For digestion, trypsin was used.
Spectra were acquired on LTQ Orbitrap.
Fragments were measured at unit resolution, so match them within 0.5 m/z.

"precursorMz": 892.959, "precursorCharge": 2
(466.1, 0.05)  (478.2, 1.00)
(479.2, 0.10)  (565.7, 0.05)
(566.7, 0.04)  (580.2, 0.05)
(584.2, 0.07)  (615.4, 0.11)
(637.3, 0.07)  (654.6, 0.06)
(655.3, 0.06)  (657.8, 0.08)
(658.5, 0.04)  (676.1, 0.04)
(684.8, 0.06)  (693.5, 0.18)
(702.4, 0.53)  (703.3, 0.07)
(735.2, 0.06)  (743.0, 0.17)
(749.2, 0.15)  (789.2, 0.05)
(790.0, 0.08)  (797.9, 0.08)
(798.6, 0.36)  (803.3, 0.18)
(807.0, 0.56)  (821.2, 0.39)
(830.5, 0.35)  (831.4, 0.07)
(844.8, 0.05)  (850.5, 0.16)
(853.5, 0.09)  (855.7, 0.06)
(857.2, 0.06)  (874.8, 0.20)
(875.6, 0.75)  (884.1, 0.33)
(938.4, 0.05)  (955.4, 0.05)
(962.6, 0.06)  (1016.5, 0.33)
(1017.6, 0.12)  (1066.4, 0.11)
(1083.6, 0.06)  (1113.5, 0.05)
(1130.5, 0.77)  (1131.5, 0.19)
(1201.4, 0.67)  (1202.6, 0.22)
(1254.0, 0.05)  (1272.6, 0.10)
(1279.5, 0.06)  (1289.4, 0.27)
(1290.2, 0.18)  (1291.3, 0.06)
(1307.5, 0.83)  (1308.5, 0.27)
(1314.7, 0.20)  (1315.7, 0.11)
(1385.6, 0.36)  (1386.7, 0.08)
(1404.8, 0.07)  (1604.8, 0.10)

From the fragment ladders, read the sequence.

Converting the precursor at m/z 892.959 (2+) to neutral mass gives 1783.903 Da.

The y series is read from the C-terminus and starts from water plus a proton (19.018):
y(n) 478.2: +459.2 = an unread stretch
y(n) 615.4: +137.2 = H
y(n) 702.4: +87.0 = S
y(n) 830.5: +128.1 = K/Q
y(n) 1016.5: +186.0 = W
y(n) 1130.5: +114.0 = N
y(n) 1201.4: +70.9 = A
y(n) 1314.7: +113.3 = L/I
y(n) 1385.6: +70.9 = A
From the final y ion to the full peptide (MH+): 399.3 = an unread stretch

b series, read from the N-terminus, starting from a proton (1.007):
b(n) 584.2: +583.2 = an unread stretch
b(n) 655.3: +71.1 = A
b(n) 955.4: +300.1 = maybe H + Y, or N + W; order not shown
b(n) 1083.6: +128.2 = K/Q
b(n) 1307.5: +223.9 = maybe H + S; order not shown
b(n) 1404.8: +97.3 = P
b(n) 1604.8: +200.0 = maybe A + E, or L/I + S, or T + V; order not shown
What is left from the last b ion to MH+ less water: 162.1 = an unread stretch

That gives [399.3 Da]ALANW(K/Q)SHP[200.0 Da][162.1 Da]; these steps do not settle the rest. L is written for L/I.

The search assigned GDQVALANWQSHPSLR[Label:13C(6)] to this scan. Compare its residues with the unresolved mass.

The gap of 399.3 is GDQV, calculated 399.175.
The gap of 200.0 is SL, calculated 200.116.
The gap of 162.1 is R[Label:13C(6)], calculated 162.121.
The peptide's calculated mass is 1783.906 Da.

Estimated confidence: very high
Explained peaks:
- 478.2: y4
- 1307.5: b12
- 1130.5: y9
- 1201.4: y10
- 807.0: y14(2+)
- 702.4: y6
- 1385.6: y12
- 830.5: y7
- 884.1: precursor-18(2+)
- 1016.5: y8
- 1308.5: b12 M+1
- 1314.7: y11
- 1131.5: y9 M+1
- 693.5: y12(2+)
- 803.3: b15(2+)
- 743.0: y13(2+)
- 1017.6: y8 M+1
- 615.4: y5
- 1066.4: b10-17
- 1315.7: y11 M+1
- 479.2: y4 M+1
- 1604.8: b15
- 797.9: y14-18(2+)
- 657.8: y11(2+)
- 584.2: b6
- 703.3: y6 M+1
- 831.4: y7 M+1
- 637.3: b7-18
- 1404.8: b13
- 655.3: b7
- 1279.5: a12
- 1083.6: b10
- 1113.5: y9-17
- 565.7: y9(2+)
- 955.4: b9
- 938.4: b9-17